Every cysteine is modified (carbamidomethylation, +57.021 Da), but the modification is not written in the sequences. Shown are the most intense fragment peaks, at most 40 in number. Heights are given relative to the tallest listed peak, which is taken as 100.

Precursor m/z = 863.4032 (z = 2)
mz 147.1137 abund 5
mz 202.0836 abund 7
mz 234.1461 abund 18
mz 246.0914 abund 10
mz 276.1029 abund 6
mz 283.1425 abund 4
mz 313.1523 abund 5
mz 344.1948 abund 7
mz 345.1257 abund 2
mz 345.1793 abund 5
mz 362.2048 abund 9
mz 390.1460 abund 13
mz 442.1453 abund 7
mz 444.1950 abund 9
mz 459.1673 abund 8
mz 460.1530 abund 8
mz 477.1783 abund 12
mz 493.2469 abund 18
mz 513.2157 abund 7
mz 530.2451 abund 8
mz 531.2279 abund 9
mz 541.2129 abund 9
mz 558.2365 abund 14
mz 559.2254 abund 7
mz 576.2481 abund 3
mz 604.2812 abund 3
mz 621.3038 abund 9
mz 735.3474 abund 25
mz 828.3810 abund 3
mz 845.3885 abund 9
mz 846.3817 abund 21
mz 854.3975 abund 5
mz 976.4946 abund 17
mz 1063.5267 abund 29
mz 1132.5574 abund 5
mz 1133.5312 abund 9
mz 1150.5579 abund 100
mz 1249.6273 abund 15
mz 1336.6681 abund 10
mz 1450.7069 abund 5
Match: SGMNSVSSIQNQMQSK, 99%
Chemical formula: C67H116N22O27S2 | Precursor mass error: +5.6 ppm | Share of listed intensity explained: 82% | Cleavages seen: 12 of 15 | Precursor neutral mass: 1724.792 Da
Fragment matches: 147.1137: y1, 202.0836: int NS, 234.1461: y2, 246.0914: int MN, 276.1029: b3, 344.1948: y3-H2O, 345.1793: y3-NH3, 362.2048: y3, 390.1460: b4, 459.1673: b5-H2O, 460.1530: b5-NH3, 477.1783: b5, 493.2469: y4, 558.2365: b6-H2O, 559.2254: b6-NH3, 576.2481: b6, 604.2812: y5-NH3, 621.3038: y5, 735.3474: y6, 845.3885: b9-H2O, 854.3975: p-H2O++, 976.4946: y8, 1063.5267: y9, 1132.5574: y10-H2O, 1133.5312: y10-NH3, 1150.5579: y10, 1249.6273: y11, 1336.6681: y12, 1450.7069: y13

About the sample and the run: Material from Homo sapiens was analysed. The fragments were produced by HCD.